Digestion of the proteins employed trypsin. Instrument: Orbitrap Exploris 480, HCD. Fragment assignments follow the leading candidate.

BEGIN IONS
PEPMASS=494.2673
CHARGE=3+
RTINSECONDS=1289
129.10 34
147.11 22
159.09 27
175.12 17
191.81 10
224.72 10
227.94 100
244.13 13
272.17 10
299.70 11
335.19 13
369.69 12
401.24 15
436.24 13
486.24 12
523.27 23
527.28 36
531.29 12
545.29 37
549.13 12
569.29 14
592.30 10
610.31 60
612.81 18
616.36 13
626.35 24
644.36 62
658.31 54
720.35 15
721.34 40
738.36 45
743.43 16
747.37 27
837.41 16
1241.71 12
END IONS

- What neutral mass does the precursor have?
  In daltons, 1479.780, from (m/z − 1.00728) × 3.

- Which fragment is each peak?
  147.11 y1
335.19 y3
436.24 y4
523.27 y5
610.31 y6
738.36 y7
369.69 y7^2
244.13 b2
545.29 b5
644.36 b6
743.43 b7
129.10 y1-H2O
159.09 y3-H2O^2
592.30 y6-H2O
720.35 y7-H2O
721.34 y7-NH3
527.28 b5-H2O
626.35 b6-H2O

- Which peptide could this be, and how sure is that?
  #1 KN[Deamidated]SLTVVQSSTSTK [very high, 98%]